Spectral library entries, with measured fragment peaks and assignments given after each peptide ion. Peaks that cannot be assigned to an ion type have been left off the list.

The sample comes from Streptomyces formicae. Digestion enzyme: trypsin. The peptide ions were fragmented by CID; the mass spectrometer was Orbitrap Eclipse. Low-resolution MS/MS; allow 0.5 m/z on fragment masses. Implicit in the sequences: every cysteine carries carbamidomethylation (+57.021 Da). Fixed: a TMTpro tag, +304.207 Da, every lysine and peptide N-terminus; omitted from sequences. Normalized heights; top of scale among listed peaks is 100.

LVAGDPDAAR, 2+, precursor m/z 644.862
317.18 <12> "y3"
418.31 <7> "b1"
512.25 <1> "y5-17"
517.34 <5> "b2"
529.27 <99> "y5"
530.22 <7> "y5 isotope"
588.39 <4> "b3"
635.79 <4> "prec-18(2+)"
701.29 <2> "y7"
760.48 <100> "b5"
761.49 <8> "b5 isotope"
772.33 <4> "y8"
871.44 <7> "y9"
972.52 <11> "b7"
973.51 <1> "b7 isotope"
1043.54 <1> "b8"
1114.54 <2> "b9"
Confidence: very high

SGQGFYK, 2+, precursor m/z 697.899
392.25 <39> "b1"
449.23 <23> "b2"
451.30 <80> "y1"
577.34 <62> "b3"
614.35 <88> "y2"
634.36 <14> "b4"
688.88 <92> "prec-18(2+)"
761.40 <19> "y3"
781.45 <78> "b5"
818.51 <84> "y4"
944.51 <83> "b6"
946.54 <19> "y5"
1003.55 <100> "y6"
1004.59 <16> "y6 isotope"
Confidence: very high

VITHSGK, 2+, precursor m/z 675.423
404.28 <55> "b1"
508.39 <29> "y2"
517.38 <45> "b2"
595.40 <47> "y3"
618.53 <46> "b3"
666.50 <100> "prec-18(2+)"
732.45 <38> "y4"
755.41 <28> "b4"
833.50 <50> "y5"
842.54 <19> "b5"
946.59 <55> "y6"
Confidence: very high